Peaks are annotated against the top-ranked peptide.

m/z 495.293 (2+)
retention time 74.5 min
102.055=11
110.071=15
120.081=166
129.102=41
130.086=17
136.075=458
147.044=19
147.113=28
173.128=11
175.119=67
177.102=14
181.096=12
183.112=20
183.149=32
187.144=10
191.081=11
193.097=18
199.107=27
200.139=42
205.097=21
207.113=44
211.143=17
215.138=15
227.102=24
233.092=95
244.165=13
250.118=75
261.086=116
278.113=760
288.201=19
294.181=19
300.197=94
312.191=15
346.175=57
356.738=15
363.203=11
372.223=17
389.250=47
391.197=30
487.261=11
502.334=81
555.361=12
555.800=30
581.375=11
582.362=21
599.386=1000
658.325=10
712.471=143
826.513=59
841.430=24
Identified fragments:
* 136.075 = imm. Y
* 175.119 = y1
* 183.149 = IP-CO internal
* 187.144 = IT-CO internal
* 211.143 = IP internal
* 215.138 = IT internal
* 250.118 = a2
* 261.086 = b2-NH3
* 278.113 = b2
* 288.201 = y2
* 294.181 = PIT-H2O internal
* 300.197 = y5²⁺
* 312.191 = PIT internal
* 356.738 = y6²⁺
* 363.203 = a3
* 372.223 = y3-NH3
* 389.250 = y3
* 391.197 = b3
* 502.334 = y4
* 581.375 = y5-H2O
* 582.362 = y5-NH3
* 599.386 = y5
* 712.471 = y6
* 826.513 = y7
Plausible peptides:
1) YNIPITIR, 99%
Modified residues: none
Chemical formula: C46H76N12O12
Calculated mass: 988.5706 Da
Bond coverage: 7 of 7
Protein: ACT domain-containing protein (AXG93_3491s1010, A0A176VPN1)
Protein positions: 374-381
Precursor neutral mass: 988.571 Da

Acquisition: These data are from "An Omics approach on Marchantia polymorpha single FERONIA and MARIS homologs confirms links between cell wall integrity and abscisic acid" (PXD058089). Species of origin: Marchantia polymorpha. Sample details: run type: fraction series; material: thallus with rhizoids; pooled conditions: Tak-1, Tak-2, Mpfer-1, Mpmri-1; extract: strong cation exchange fractionation; fraction: SCX fraction 8. The proteins had been digested by trypsin. Data were collected with HCD fragmentation on Q Exactive Plus.